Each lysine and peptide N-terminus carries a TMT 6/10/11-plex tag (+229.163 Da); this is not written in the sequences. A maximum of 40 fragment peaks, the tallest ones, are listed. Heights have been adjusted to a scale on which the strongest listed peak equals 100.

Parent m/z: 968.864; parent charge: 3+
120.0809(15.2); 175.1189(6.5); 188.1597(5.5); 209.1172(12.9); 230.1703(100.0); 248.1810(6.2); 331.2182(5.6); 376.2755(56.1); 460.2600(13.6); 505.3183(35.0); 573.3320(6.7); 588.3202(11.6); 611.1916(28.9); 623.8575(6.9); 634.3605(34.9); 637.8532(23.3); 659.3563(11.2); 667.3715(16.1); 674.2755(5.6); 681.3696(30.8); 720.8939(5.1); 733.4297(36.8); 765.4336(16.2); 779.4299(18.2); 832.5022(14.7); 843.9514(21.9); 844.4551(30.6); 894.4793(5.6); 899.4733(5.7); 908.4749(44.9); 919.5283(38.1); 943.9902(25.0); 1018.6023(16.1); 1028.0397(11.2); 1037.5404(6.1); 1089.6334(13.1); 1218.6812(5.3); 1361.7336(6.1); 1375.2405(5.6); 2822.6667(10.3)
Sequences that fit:
* TEQAKEESPVEEAVSVVEEK - almost certain, 99%
Monoisotopic mass: 2903.5584 Da; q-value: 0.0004; Neutral mass: 2903.570 Da; Residues the ladder does not order: K5-E6, P9-V10
Peak identities: 376.2755: y(1) +K, 505.3183: y(2) +E, 634.3605: y(3) +E, 733.4297: y(4) +V, 832.5022: y(5) +V, 919.5283: y(6) +S, 1018.6023: y(7) +V, 1089.6334: y(8) +A, 1218.6812: y(9) +E, 331.2182: b(1) +T, 460.2600: b(2) +E, 588.3202: b(3) +Q, 659.3563: b(4) +A, 573.3320: b(6)^2 +KE, 637.8532: b(7)^2 +E, 1361.7336: b(8) +S, 681.3696: b(8)^2, 779.4299: b(10)^2 +PV, 843.9514: b(11)^2 +E, 908.4749: b(12)^2 +E, 943.9902: b(13)^2 +A, 720.8939: b(9)-18^2, 899.4733: b(12)-18^2, 1028.0397: b(15)-18^2, 230.1703: whole tag, 844.4551: b(11)^2+i

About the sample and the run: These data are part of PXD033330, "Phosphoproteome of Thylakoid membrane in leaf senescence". In terms of species, the sample is from Arabidopsis thaliana. Conditions of this sample: material: leaf thylakoid membrane; extract: phosphopeptides (Fe3+-NTA IMAC enrichment); fraction: 03. Proteins were cut into peptides with trypsin. The peptides were measured on Q Exactive.